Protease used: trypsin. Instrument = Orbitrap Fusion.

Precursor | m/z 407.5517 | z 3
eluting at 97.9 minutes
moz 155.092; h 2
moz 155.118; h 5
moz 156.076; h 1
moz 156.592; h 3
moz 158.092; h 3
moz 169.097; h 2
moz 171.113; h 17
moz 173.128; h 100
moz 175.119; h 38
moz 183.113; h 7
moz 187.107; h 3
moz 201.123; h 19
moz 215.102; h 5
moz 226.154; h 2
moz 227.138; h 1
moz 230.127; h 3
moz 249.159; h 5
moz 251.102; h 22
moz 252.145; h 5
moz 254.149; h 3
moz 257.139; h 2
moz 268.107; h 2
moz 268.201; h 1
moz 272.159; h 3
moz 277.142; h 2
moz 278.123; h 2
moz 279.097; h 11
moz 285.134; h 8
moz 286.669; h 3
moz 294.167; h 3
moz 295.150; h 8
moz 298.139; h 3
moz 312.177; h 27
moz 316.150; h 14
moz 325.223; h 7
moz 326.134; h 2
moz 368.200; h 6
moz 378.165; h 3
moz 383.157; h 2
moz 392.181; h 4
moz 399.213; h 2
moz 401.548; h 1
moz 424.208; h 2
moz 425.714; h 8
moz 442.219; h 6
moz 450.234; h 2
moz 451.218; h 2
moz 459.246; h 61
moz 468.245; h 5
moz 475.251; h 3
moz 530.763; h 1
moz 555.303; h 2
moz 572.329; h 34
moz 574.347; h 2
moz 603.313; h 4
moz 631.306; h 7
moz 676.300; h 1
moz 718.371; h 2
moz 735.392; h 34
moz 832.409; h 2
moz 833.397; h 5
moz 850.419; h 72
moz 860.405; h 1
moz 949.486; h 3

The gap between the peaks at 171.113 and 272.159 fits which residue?
Taking the difference yields 101.046, in agreement with threonine (T), residue mass 101.048.

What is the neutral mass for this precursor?
Mass (neutral) 1219.633 Da, computed as (m/z − 1.00728) × 3.

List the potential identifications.
  GLTVDYLFHR (high)

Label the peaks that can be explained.
175.12 [y(1)+ +R], 312.18 [y(2)+ +H], 156.59 [y(2)++], 459.25 [y(3)+ +F], 230.13 [y(3)++], 572.33 [y(4)+ +L], 286.67 [y(4)++], 735.39 [y(5)+ +Y], 368.20 [y(5)++], 850.42 [y(6)+ +D], 425.71 [y(6)++], 949.49 [y(7)+ +V], 475.25 [y(7)++], 171.11 [b(2)+ +GL], 272.16 [b(3)+ +T], 158.09 [y(1)-NH3+], 294.17 [y(2)-H2O+], 295.15 [y(2)-NH3+], 442.22 [y(3)-NH3+], 555.30 [y(4)-NH3+], 718.37 [y(5)-NH3+], 832.41 [y(6)-H2O+], 833.40 [y(6)-NH3+], 254.15 [b(3)-H2O+], 468.25 [b(5)-H2O+], 631.31 [b(6)-H2O+], 401.55 [parent-H2O+++], 173.13 [int(TV-CO)], 183.11 [int(TV-H2O)], 187.11 [int(VD-CO)], 201.12 [int(TV)], 215.10 [int(VD)], 251.10 [int(DY-CO)], 257.14 [int(FH-CO)], 279.10 [int(DY)], 285.13 [int(FH)], 298.14 [int(TVD-H2O)], 316.15 [int(TVD)], 378.17 [int(VDY)], 392.18 [int(DYL)]

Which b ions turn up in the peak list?
b2 and b3.

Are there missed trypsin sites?
None were missed.